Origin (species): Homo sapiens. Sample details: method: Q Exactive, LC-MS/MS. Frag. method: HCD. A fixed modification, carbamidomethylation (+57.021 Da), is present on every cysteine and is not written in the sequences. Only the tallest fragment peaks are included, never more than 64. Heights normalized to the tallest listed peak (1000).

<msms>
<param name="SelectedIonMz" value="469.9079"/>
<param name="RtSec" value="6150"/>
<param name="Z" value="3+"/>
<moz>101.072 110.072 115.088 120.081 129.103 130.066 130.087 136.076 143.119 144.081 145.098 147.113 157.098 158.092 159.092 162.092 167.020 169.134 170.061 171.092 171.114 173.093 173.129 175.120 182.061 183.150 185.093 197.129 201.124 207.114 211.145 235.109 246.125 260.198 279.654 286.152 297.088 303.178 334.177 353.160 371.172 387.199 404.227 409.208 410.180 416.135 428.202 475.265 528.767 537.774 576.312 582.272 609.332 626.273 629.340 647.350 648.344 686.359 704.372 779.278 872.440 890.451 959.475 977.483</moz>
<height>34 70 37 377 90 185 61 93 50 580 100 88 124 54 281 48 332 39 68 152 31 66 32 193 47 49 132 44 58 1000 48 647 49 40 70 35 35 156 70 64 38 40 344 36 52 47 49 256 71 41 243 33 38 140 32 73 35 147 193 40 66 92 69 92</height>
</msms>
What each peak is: 175.120 y1 +R; 303.178 y3 +GA; 404.227 y4 +T; 475.265 y5 +A; 576.312 y6 +T; 647.350 y7 +A; 704.372 y8 +G; 890.451 y9 +W; 977.483 y10 +S; 537.774 y11++ +P; 235.109 b2 +SF; 334.177 b3 +V; 158.092 y1-NH3; 286.152 y3-NH3; 387.199 y4-NH3; 279.654 y6-H2O++; 629.340 y7-H2O; 686.359 y8-H2O; 872.440 y9-H2O; 959.475 y10-H2O; 528.767 y11-H2O++; 207.114 a2; 145.098 int AT-CO; 157.098 int PS-CO; 169.134 int VP-CO; 173.093 int AT; 185.093 int PS; 197.129 int VP; 353.160 int PSW-H2O; 371.172 int PSW; 120.081 F immonium; 159.092 W immonium
Shortlist:
* SFVPSWGATATGAR: 0.99
Modifications: none
Calculated monoisotopic mass: 1406.6943 Da
Error: +5.4 ppm
Backbone bonds with an ion: 11 of 13
Observed mass: 1406.702 Da
Residues the ladder does not order: S1-F2, G12-A13